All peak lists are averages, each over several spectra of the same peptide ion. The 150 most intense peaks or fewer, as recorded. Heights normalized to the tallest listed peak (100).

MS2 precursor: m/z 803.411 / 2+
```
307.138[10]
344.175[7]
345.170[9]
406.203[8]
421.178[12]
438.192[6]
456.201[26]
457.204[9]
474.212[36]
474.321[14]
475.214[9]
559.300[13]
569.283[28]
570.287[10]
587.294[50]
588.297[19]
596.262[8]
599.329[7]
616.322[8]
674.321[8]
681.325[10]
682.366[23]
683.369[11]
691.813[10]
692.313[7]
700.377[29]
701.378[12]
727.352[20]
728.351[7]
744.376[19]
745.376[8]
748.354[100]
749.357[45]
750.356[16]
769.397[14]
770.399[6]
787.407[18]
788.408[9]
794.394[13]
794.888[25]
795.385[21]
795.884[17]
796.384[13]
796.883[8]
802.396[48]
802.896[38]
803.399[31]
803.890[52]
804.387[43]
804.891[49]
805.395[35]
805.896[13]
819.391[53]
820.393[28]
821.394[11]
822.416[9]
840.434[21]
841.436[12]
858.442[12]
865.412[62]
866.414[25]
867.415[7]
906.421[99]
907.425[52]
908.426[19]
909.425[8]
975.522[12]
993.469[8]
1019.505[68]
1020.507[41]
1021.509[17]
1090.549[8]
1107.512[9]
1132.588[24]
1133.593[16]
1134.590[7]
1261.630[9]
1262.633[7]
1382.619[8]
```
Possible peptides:
- TAATEILSAPSSAVC[Carbamidomethyl]K | 99%
Mods: carbamidomethylation on C15
Calculated mass: 1604.8080 Da
Intensity explained: 75%
Bonds covered: 8 of 15
Order not shown by the fragments: T1-T4, P10-A13, C15-K16
Marked peaks: y7 748.354, y9 906.421, y10 1019.505, y8 819.391, p++ iso1 803.890, y9 iso1 907.425, b6 587.294, p++ iso3 804.891, y7 iso1 749.357, p++ iso2 804.387, y10 iso1 1020.507, b5 474.212, p++ 803.399, b7 700.377, y8 iso1 820.393, b6-H2O 569.283, b5-H2O 456.201, p-NH3++ 794.888, y11 1132.588, b7-H2O 682.366, p-NH3++ iso1 795.385, b9-H2O 840.434, y9 iso2 908.426, b6 iso1 588.297, b8 787.407, p-NH3++ iso2 795.884, y10 iso2 1021.509, y7 iso2 750.356, y11 iso1 1133.593, b8-H2O 769.397, p-NH3++ iso3 796.384, p-H2O++ 794.394, a6 559.300, b7 iso1 701.378, b9 858.442, b9-H2O iso1 841.436, y8 iso2 821.394, b7-H2O iso1 683.369, b6-H2O iso1 570.287, y2 307.138, b5-H2O iso1 457.204, b8 iso1 788.408, b5 iso1 475.214, y12 1261.630, b4 345.170, y3 406.203, y9 iso3 909.425, y12 iso1 1262.633, y11 iso2 1134.590, internal TEI 344.175, b8-H2O iso1 770.399

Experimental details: The sample was obtained from Zea mays. The experiment used CID for fragmentation.